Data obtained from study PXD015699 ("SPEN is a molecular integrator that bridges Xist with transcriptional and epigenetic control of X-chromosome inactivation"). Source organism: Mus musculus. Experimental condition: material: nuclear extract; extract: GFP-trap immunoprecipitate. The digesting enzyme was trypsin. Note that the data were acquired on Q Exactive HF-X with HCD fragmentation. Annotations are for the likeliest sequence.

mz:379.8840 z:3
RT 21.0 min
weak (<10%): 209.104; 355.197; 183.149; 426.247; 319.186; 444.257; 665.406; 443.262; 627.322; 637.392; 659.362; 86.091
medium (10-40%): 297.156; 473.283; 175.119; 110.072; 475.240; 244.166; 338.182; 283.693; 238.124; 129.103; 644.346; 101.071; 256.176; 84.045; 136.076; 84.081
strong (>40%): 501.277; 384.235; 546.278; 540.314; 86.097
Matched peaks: 501.28 (b5), 540.31 (y5), 86.10 (immonium L/I), 297.16 (internal PAQ), 473.28 (a5), 244.17 (y2), 129.10 (y1-H2O), 101.07 (immonium Q), 84.05 (immonium Q-NH3), 84.08 (immonium K-NH3), 355.20 (y3-NH3), 426.25 (b4-H2O), 319.19 (y6^2+), 444.26 (b4), 443.26 (y4)
Peptide: RLSSGPPAQPK
Estimated confidence: very high
Modifications: none | Formula: C49H84N16O15 | Calculated mass: 1136.6302 Da | Mass error: -0.0 ppm | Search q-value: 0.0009 | Observed mass: 1136.630 Da | Residues whose order the peaks leave open: R1-S4, A8-Q9, P10-K11
Probably co-isolated: VRQPIAHYR [z=3] - 175.12 (y1), 256.18 (b2), 338.18 (y2), 384.24 (b3), 475.24 (y3), 546.28 (y4), 659.36 (y5), 665.41 (b6)